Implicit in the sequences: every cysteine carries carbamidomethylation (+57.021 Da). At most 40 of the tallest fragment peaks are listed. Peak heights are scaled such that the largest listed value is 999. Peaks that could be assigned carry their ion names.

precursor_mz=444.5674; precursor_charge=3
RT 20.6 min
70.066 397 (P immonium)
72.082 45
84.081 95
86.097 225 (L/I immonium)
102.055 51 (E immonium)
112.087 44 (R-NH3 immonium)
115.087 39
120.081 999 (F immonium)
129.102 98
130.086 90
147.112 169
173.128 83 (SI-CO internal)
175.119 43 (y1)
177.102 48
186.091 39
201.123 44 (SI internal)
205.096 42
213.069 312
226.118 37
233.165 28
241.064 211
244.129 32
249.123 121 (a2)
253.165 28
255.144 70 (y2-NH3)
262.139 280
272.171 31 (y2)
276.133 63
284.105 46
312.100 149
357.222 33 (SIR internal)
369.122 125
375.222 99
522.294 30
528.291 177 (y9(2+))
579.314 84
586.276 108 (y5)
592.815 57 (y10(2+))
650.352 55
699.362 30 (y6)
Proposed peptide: FESIRLPGCPR (99%)
Modified residues: only the fixed ones | Chemical formula: C58H94N18O16S | Theoretical neutral mass: 1330.6816 Da | Mass error: -0.9 ppm | Residues whose order the peaks leave open: S3-R5, P7-C9

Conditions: The origin of the sample is Homo sapiens. Enzyme: trypsin. MS2 spectra: HCD, acquired on Q Exactive.